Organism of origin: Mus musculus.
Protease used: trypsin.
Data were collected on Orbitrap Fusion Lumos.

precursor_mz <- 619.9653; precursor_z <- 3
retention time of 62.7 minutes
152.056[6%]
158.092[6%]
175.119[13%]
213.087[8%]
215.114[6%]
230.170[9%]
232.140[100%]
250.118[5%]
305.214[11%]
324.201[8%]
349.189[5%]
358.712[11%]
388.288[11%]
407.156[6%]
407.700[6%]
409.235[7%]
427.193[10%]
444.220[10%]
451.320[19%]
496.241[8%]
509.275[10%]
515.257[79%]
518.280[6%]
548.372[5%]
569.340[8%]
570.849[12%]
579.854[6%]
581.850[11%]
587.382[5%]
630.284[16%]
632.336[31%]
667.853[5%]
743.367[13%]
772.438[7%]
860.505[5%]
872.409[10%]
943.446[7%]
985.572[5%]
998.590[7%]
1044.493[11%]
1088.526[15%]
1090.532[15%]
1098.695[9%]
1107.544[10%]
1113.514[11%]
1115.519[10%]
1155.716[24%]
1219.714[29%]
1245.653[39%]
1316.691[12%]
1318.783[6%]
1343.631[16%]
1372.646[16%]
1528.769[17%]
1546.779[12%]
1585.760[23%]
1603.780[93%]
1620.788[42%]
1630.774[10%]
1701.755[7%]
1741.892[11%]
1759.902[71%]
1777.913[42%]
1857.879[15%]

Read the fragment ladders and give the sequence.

For the precursor at m/z 619.9653 in charge state 3+, the neutral mass is 1856.874 Da.

y series, read from the C-terminus, beginning at water plus a proton (19.018):
y1 175.119: +156.101 = R
y2 232.140: +57.021 = G
y4 444.220: +212.080 = a gap that fits D + P (order open)
y5 515.257: +71.037 = A
y6 630.284: +115.027 = D
y7 743.367: +113.083 = L/I
y8 872.409: +129.042 = E
y9 943.446: +71.037 = A
y10 1044.493: +101.047 = T
Step from the last y ion to MH+: 813.39 = unidentified residues

From the N-terminus, the b series, with one proton (1.007) as its origin:
b? 1115.519: +1114.512 = unidentified residues
b? 1343.631: +228.112 = a gap that fits D + L/I, or E + V, or M + P (order open)

The steps fix [813.39 Da]TAELDA[212.080 Da]GR, where a mass stands for residues that they leave open. I and L are not distinguished.

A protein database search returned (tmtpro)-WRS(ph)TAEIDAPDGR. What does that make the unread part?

The gap of 813.39 is (tmtpro)-WRS(ph), calculated 813.386.
The gap of 212.080 is PD, calculated 212.080.
Peptide mass: 1856.874 Da (calculated).

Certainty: near certain
Peak assignments: y1 = 175.12, y2 = 232.14, y4 = 444.22, y5 = 515.26, y6 = 630.28, y7 = 743.37, y8 = 872.41, y9 = 943.45, y10 = 1044.49, b2 2+ = 324.20, b3 2+ = 407.70, b6 = 1115.52, b8 = 1343.63, y1-NH3 = 158.09, y2-NH3 = 215.11, y4-NH3 = 427.19, y11-H3PO4 = 1113.51, b3-H3PO4 2+ = 358.71, b4-H3PO4 2+ = 409.24, b6-H3PO4 2+ = 509.28, b8-H3PO4 = 1245.65, b9-H3PO4 = 1316.69, b11-H3PO4 = 1528.77, p = 1857.88, intact tag = 305.21